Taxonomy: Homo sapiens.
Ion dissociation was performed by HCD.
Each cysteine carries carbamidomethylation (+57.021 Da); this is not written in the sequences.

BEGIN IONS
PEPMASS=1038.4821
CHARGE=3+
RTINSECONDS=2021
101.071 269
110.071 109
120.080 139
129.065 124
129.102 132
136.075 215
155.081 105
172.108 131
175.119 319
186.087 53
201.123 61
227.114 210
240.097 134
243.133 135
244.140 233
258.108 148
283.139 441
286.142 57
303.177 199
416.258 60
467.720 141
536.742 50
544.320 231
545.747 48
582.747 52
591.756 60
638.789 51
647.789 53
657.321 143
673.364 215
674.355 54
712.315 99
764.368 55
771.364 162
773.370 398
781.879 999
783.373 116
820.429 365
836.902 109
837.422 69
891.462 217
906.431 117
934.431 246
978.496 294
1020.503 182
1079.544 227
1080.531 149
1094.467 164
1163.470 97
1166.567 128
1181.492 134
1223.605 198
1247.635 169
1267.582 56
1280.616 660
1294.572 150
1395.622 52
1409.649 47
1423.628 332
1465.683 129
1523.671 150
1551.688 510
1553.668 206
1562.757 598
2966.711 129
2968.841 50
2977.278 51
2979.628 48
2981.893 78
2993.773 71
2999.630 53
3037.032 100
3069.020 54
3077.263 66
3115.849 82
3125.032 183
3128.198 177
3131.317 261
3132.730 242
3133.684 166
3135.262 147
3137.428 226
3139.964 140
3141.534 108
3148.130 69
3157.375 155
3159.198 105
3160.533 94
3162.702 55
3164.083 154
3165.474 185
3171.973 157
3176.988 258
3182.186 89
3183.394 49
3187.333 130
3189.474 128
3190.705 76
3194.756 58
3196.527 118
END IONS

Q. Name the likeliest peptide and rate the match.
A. SRPTSQNYCSLEQPGQGGSTSAFEQLQR, 0.99

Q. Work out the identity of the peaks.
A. 101.071 (imm(Q)), 120.080 (imm(F)), 136.075 (imm(Y)), 155.081 (int(PG)), 175.119 (y1), 186.087 (int(GQ)), 201.123 (int(SL)), 227.114 (b2-NH3), 240.097 (int(EQ-H2O)), 243.133 (int(LE)), 244.140 (b2), 258.108 (int(EQ)), 283.139 (int(QPG)), 303.177 (y2), 416.258 (y3), 467.720 (b8++), 544.320 (y4), 582.747 (b10-NH3++), 638.789 (b11-H2O++), 647.789 (b11++), 657.321 (b6), 673.364 (y5), 712.315 (b12++), 771.364 (b7), 773.370 (y15-NH3++), 781.879 (y15++), 820.429 (y6), 836.902 (y16-H2O++), 891.462 (y7), 934.431 (b8), 978.496 (y8), 1079.544 (y9), 1094.467 (b9), 1163.470 (b10-H2O), 1166.567 (y10), 1181.492 (b10), 1223.605 (y11), 1280.616 (y12), 1294.572 (b11), 1395.622 (a12), 1423.628 (b12), 1465.683 (y14), 1551.688 (b13), 1562.757 (y15)

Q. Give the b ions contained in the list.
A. b2, b6, b7, b8, b9, b10, b11, b12 and b13.

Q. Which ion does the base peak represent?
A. The ion y15++ accounts for m/z 781.879: the last 15 residues (PGQGGSTSAFEQLQR), charge 2+.

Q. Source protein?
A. CDK5 and ABL1 enzyme substrate 1 (CABLES1, Q8TDN4), residues 253 to 280.

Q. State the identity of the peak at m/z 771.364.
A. m/z 771.364, ion b7, the first 7 residues (SRPTSQN), charge 1+.